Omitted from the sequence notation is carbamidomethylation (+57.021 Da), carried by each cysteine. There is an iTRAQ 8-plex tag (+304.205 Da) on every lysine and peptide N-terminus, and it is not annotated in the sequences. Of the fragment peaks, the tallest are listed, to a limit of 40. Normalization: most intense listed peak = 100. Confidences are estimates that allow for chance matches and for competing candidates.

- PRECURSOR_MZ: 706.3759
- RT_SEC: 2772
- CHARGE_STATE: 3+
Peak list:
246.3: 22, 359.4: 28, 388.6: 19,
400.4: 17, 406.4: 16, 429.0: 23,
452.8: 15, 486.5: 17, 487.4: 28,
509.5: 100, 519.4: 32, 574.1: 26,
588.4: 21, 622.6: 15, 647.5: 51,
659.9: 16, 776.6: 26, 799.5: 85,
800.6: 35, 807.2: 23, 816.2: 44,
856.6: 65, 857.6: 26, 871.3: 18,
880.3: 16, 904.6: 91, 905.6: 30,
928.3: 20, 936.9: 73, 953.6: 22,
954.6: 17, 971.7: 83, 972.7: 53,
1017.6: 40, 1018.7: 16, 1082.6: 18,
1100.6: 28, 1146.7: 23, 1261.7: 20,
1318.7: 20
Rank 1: TLQEQLEN[+0.9840]GPNTQLAR
Confidence: 0.99
Modifications: deamidation on N8
Mass error: -0.4 ppm
Matched intensity: 92%
Bonds covered: 13 of 15
Measured neutral mass: 2116.106 Da
Stretches of unproven order: P10-N11, A15-R16
Assignments:
246.3 y2
359.4 y3
487.4 y4
588.4 y5
799.5 y7
400.4 y7^2
429.0 y8^2
971.7 y9
486.5 y9^2
1100.6 y10
406.4 b1
519.4 b2
647.5 b3
776.6 b4
904.6 b5
452.8 b5^2
1017.6 b6
509.5 b6^2
1146.7 b7
574.1 b7^2
1261.7 b8
1318.7 b9
659.9 b9^2
816.2 b12^2
880.3 b13^2
936.9 b14^2
1082.6 y10-18
622.6 b8-18^2
807.2 b12-18^2
871.3 b13-18^2
856.6 y15^2 or y8
800.6 y7 isotope
905.6 b5 isotope
972.7 y9 isotope
1018.7 b6 isotope

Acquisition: The sample derives from Rattus rattus. Sample conditions: material: INS-1E insulinoma cells; strain: INS-1E. Proteins were subjected to digestion with trypsin. Tandem mass spectra were obtained on LTQ Orbitrap Velos by means of CID fragmentation. Fragment masses are of low resolution, good to about 0.5 m/z.